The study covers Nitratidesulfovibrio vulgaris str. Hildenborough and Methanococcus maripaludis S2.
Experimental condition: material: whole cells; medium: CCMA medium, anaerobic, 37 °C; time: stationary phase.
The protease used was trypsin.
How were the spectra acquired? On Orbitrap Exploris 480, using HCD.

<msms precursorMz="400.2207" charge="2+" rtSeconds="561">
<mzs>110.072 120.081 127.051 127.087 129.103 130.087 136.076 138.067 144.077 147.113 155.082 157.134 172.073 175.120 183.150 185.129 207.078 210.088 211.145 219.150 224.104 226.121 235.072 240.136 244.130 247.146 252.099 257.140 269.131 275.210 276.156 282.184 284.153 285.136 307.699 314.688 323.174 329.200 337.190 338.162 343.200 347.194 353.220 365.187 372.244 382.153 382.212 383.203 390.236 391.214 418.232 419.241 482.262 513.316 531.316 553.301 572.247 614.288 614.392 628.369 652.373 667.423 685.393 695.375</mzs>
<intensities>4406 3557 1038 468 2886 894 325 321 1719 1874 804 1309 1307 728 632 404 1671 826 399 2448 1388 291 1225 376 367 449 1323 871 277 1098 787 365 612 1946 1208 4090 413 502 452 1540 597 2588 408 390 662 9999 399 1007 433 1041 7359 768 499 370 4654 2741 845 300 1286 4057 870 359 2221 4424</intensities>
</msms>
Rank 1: NGPLAAEK
Confidence: almost certain, 99%
PTMs: none; Calculated monoisotopic mass: 798.4236 Da; Intensity explained: 41%; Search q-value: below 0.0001; Protein: Elongation factor 2 (fusA, Q6LXI2); Position in protein: 577-584; Protein's organism: Methanococcus maripaludis; Neutral mass: 798.427 Da
Ion assignments: 129.10 [y_1-H2O], 130.09 [y_1-NH3], 144.08 [a_2], 147.11 [y_1], 172.07 [b_2], 252.10 [b_3-NH3], 276.16 [y_2], 282.18 [int(PLA)], 314.69 [y_6²⁺], 343.20 [y_7²⁺], 347.19 [y_3], 353.22 [int(PLAA)], 365.19 [b_4-NH3], 382.21 [b_4], 391.21 [precursor-H2O²⁺], 418.23 [y_4], 482.26 [int(PLAAE)], 531.32 [y_5], 628.37 [y_6], 685.39 [y_7]